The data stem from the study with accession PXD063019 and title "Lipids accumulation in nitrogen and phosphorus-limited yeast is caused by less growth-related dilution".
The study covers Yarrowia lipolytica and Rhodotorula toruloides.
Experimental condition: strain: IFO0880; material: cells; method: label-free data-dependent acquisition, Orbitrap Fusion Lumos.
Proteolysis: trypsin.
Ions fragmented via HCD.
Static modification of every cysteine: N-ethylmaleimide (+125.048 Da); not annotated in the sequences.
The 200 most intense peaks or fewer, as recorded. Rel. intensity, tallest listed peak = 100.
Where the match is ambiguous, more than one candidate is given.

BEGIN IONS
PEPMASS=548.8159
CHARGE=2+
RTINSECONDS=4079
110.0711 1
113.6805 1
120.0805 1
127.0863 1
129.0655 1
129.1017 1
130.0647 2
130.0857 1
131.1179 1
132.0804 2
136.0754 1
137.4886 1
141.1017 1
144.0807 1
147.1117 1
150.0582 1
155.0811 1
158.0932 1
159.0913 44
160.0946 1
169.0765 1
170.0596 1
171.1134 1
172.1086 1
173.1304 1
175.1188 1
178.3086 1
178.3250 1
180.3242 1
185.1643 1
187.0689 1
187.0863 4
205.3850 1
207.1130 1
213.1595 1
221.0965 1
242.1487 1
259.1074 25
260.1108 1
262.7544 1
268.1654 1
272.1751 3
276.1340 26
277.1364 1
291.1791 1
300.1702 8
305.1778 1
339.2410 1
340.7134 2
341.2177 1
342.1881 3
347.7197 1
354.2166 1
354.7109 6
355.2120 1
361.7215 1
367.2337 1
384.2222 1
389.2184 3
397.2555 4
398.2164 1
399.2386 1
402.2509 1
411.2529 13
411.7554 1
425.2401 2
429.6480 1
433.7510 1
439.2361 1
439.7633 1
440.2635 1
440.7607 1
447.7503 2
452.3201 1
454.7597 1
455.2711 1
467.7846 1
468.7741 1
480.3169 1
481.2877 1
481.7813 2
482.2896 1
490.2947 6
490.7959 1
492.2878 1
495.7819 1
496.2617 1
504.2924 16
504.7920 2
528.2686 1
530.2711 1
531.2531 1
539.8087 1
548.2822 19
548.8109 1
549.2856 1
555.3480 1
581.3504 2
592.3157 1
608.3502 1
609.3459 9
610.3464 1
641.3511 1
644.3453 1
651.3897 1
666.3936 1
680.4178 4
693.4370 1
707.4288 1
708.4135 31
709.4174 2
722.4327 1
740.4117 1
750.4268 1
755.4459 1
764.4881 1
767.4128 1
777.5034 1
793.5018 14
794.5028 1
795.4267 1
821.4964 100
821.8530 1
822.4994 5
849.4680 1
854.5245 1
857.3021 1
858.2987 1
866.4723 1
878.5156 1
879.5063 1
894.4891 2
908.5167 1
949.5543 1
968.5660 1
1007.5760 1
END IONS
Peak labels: 276.13 y2, 389.22 y3, 755.45 y7, 968.57 y9, 129.07 b2, 342.19 b4, 439.24 b5, 496.26 b6, 609.35 b7, 305.18 b7^2+, 708.41 b8, 354.71 b8^2+, 821.50 b9, 411.25 b9^2+, 1007.58 b10, 504.29 b10^2+, 592.32 b7-NH3, 402.25 b9-H2O^2+, 495.78 b10-NH3^2+, 158.09 a3, 581.35 a7, 680.42 a8, 793.50 a9, 539.81 prec-H2O^2+, 127.09 internal PG-CO, 155.08 internal PG, 171.11 internal GI, 185.16 internal IV-CO, 213.16 internal IV, 268.17 internal PGI, 272.18 internal LW-CO, 300.17 internal LW, 367.23 internal PGIV, 399.24 internal VLW, 480.32 internal PGIVL, 666.39 internal PGIVLW, 159.09 immonium W, 160.09 immonium W 13C, 277.14 y2 13C, 355.21 b8^2+ 13C, 411.76 b9^2+ 13C, 504.79 b10^2+ 13C, 610.35 b7 13C, 709.42 b8 13C, 794.50 a9 13C, 822.50 b9 13C
Top hit: GAGRPGIVLWA
Probability: 99%
Modified residues: none
Precursor mass error: -1.5 ppm
Explained intensity: 73%
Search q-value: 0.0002
Precursor neutral mass: 1095.617 Da